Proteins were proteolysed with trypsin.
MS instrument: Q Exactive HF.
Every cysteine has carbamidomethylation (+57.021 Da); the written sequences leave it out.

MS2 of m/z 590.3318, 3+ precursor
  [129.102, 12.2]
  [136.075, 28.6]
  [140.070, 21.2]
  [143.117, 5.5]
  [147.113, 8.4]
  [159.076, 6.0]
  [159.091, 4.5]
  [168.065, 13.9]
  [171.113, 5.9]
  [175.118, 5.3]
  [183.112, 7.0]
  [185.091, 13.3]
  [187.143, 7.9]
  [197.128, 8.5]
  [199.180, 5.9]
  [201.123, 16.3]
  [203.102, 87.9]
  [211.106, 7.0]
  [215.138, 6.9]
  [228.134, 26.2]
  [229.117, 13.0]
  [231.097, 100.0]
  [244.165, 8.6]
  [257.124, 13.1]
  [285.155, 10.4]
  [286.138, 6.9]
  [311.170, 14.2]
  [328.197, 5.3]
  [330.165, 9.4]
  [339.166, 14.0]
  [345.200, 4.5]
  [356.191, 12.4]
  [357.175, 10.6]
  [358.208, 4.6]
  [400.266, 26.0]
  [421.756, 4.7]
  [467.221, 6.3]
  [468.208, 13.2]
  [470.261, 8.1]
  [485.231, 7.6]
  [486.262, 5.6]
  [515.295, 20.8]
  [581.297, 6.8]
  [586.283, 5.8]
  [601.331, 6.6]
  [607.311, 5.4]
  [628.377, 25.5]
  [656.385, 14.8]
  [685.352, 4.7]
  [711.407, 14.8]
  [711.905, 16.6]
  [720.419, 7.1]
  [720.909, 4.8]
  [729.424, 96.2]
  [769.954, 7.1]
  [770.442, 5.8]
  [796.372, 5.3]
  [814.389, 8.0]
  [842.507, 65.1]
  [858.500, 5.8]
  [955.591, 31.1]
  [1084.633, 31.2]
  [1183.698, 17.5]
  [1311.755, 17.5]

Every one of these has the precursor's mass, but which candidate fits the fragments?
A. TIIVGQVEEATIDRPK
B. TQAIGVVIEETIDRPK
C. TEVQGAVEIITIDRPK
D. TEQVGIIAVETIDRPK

The answer is TEVQGAVEIITIDRPK, option C. Ion types: b and y; matched: 7 for A, 7 for B, 20 for C and 10 for D.

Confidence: 0.99
Marked peaks: y1-H2O (129.102), int. AV-CO (143.117), y1 (147.113), int. AV (171.113), int. IT-CO (187.143), int. IT-H2O (197.128), int. EV-CO (201.123), a2 (203.102), int. EV-H2O (211.106), int. IT (215.138), int. VQ (228.134), int. EV (229.117), b2 (231.097), y2 (244.165), int. QGA (257.124), int. VQG (285.155), b3 (330.165), int. EVQ-H2O (339.166), int. VQGA (356.191), int. EVQ (357.175), y3 (400.266), y7²⁺ (421.756), y4 (515.295), b6 (586.283), y5 (628.377), y12²⁺ (656.385), b7 (685.352), y6-H2O (711.407), y13-NH3²⁺ (711.905), y13²⁺ (720.419), y6 (729.424), y14²⁺ (769.954), b8-H2O (796.372), b8 (814.389), y7 (842.507), y8 (955.591), y9 (1084.633), y10 (1183.698), y12 (1311.755)